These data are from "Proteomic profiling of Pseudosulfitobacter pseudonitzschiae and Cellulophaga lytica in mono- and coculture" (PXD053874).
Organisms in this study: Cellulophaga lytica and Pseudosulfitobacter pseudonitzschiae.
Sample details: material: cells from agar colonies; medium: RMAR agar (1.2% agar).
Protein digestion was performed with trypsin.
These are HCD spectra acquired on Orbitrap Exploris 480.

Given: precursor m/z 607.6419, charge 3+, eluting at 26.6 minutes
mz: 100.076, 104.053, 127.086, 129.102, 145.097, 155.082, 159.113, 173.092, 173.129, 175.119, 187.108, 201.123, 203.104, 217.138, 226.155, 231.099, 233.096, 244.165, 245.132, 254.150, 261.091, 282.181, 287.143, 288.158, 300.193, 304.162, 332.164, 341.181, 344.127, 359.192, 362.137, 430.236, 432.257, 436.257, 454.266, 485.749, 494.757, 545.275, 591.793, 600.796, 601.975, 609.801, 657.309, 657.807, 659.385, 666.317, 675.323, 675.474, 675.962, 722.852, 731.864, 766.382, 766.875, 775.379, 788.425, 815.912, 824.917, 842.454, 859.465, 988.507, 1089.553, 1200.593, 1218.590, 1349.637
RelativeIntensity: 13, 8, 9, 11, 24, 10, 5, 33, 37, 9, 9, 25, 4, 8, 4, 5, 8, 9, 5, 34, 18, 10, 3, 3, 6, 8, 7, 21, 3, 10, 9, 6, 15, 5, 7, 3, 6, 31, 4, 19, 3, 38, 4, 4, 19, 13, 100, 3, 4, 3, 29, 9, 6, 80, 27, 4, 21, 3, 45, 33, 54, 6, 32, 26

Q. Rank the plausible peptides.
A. ATVSIMETEAENIKER, 0.99

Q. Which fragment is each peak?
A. 175.12 [y1], 304.16 [y2], 432.26 [y3], 659.39 [y5], 788.43 [y6], 859.47 [y7], 430.24 [y7++], 988.51 [y8], 494.76 [y8++], 1089.55 [y9], 545.28 [y9++], 1218.59 [y10], 609.80 [y10++], 1349.64 [y11], 675.32 [y11++], 731.86 [y12++], 775.38 [y13++], 824.92 [y14++], 173.09 [b2], 359.19 [b4], 485.75 [y8-H2O++], 1200.59 [y10-H2O], 600.80 [y10-H2O++], 666.32 [y11-H2O++], 722.85 [y12-H2O++], 766.38 [y13-H2O++], 766.88 [y13-NH3++], 815.91 [y14-H2O++], 155.08 [b2-H2O], 254.15 [b3-H2O], 341.18 [b4-H2O], 454.27 [b5-H2O], 145.10 [a2], 244.17 [a3], 159.11 [internal VS-CO], 173.13 [internal TV-CO], 187.11 [internal VS], 201.12 [internal TV], 203.10 [internal ET-CO], 217.14 [internal IM-CO], 231.10 [internal ET], 233.10 [internal ME-CO], 245.13 [internal IM], 261.09 [internal ME], 282.18 [internal VSI-H2O], 288.16 [internal TVS], 300.19 [internal VSI], 332.16 [internal SIM], 344.13 [internal MET-H2O], 362.14 [internal MET], 104.05 [immonium M]

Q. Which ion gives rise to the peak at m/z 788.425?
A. The ion at m/z 788.425 is y6, corresponding to the last 6 residues (ENIKER), charge 1+.